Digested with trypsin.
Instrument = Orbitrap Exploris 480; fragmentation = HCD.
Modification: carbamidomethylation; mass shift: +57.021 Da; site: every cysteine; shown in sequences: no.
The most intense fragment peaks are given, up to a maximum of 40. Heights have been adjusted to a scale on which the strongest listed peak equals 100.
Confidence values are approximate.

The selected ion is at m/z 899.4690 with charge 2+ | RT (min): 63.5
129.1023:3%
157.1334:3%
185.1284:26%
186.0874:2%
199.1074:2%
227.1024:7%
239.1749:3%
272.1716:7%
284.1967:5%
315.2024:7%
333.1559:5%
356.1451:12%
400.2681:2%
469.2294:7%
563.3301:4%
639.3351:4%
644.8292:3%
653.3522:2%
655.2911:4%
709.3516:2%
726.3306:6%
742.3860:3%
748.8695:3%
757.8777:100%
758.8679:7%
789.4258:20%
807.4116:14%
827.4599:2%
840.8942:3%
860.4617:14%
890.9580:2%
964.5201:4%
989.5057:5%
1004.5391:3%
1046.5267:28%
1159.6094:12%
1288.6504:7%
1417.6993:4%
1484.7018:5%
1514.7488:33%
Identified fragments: y2 (272.1716), y3 (400.2681), y4 (563.3301), y6 (789.4258), y7 (860.4617), y8 (989.5057), y9 (1046.5267), y10 (1159.6094), y11 (1288.6504), y11(2+) (644.8292), y12 (1417.6993), y12(2+) (709.3516), y13 (1514.7488), y13(2+) (757.8777), y14(2+) (807.4116), b2 (185.1284), b3 (284.1967), b6 (639.3351), y13-18(2+) (748.8695), a2 (157.1334), parent-17(2+) (890.9580), PE-28 internal (199.1074), PE internal (227.1024), PEE internal (356.1451), PEEL internal (469.2294), PEELGE internal (655.2911)
Potential peptides:
* IAVPEELGEAPEYKPR: 0.99
Share of listed intensity explained: 86%
Cleavages seen: 12 of 15
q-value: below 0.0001
Order not shown by the fragments: I1-A2, P11-E12, P15-R16
Probable co-eluting peptide: TDVYENLHAAGVVDPAK [z=2] - y3 (315.2024), y9 (827.4599), y10 (964.5201), b14 (1484.7018)